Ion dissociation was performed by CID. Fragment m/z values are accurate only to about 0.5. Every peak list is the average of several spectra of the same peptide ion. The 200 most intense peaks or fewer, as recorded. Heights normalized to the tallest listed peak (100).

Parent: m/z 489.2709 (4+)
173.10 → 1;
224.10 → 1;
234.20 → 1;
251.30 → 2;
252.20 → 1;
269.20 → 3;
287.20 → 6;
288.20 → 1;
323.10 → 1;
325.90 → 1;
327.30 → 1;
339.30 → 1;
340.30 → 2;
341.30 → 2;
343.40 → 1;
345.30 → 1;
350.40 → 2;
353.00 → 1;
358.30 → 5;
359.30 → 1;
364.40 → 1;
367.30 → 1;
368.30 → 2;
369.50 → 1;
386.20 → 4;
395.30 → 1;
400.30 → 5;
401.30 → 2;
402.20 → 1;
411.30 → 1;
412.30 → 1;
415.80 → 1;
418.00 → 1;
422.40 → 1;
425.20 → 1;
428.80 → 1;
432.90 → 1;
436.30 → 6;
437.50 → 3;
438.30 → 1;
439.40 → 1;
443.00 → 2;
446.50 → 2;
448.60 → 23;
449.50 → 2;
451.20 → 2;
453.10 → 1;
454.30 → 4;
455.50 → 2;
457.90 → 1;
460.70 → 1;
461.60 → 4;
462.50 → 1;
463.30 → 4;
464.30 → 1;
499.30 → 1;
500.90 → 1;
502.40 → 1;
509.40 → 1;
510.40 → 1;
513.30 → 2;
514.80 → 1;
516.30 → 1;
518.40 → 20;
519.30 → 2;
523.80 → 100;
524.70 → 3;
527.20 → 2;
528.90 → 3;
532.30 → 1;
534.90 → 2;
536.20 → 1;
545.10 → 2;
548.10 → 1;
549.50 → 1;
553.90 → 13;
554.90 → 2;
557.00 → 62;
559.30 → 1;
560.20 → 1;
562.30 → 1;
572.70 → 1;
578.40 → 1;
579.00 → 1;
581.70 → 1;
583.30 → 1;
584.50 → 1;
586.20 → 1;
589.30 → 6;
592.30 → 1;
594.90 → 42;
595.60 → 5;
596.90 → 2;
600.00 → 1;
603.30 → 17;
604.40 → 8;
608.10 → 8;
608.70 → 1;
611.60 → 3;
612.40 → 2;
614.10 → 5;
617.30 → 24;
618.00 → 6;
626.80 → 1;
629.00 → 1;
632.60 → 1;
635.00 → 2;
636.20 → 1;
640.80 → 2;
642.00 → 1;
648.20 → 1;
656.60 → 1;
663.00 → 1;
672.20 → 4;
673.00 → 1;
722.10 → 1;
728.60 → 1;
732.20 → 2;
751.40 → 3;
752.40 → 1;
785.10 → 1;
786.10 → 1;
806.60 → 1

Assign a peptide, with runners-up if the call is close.
DGNVIIHVANGITHIGPAR (99%)

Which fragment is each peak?
- b_3-H2O+, 269.20
- b_3+, 287.20
- b_4+, 386.20
- y_4+, 400.30
- y_13+++, 448.60
- y_5+, 513.30
- y_10++, 518.40
- y_15+++, 523.80
- y_11++, 553.90
- y_16+++, 557.00
- y_17+++, 594.90
- y_12++, 603.30
- y_7+, 751.40
- y_7+ 13C, 752.40